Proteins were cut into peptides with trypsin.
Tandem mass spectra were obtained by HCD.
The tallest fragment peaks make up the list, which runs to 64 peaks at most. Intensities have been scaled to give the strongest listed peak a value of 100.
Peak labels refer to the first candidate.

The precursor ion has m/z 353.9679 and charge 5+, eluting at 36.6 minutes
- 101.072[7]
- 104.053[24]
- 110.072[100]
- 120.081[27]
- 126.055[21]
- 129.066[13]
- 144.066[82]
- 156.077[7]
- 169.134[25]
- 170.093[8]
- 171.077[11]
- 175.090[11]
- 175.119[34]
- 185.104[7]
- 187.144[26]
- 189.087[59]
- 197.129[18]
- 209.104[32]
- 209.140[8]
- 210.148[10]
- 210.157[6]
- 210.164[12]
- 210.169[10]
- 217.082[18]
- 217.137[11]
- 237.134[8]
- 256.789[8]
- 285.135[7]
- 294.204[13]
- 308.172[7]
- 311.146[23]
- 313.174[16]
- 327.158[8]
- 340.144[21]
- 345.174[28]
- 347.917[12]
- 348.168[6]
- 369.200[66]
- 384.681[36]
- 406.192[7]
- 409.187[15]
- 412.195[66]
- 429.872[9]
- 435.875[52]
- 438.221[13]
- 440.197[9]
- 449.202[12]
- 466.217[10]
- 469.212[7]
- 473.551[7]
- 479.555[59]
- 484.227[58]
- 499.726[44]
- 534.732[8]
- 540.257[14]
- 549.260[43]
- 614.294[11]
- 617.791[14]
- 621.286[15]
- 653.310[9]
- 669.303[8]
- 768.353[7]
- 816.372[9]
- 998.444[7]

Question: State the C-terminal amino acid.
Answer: Residue: arginine (R).

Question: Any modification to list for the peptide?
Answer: Yes. On the peptide: deamidation on N12.

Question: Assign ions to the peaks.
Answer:
110.072 → H immonium
412.195 → y10+++
369.200 → y3+
189.087 → a2+
479.555 → y12+++
484.227 → y4+
435.875 → y11+++
549.260 → y9++
384.681 → y6++
175.119 → y1+
209.104 → int(AH)
120.081 → F immonium
104.053 → M immonium
311.146 → y5++
340.144 → int(MAH)
217.082 → b2+
621.286 → y5+
540.257 → y9-H2O++
617.791 → y10++
449.202 → y7++
466.217 → y4-H2O+
440.197 → y7-H2O++
653.310 → y11++
237.134 → int(HV)
669.303 → b6+
209.140 → int(HV-CO)
256.789 → y6+++
185.104 → y3++
308.172 → int(AHV)
285.135 → int(FH)
768.353 → y6+

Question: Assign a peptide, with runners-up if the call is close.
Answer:
#1 DTIMAHVTEFHN(+0.98)GHR 0.99

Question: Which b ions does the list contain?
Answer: b2 and b6.

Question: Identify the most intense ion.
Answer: Peak at m/z 110.072, assigned H immonium: the immonium ion of histidine.

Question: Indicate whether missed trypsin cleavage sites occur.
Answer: No.

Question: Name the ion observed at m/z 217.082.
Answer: The m/z 217.082 peak is b2+, meaning the first 2 residues (DT), charge 1+.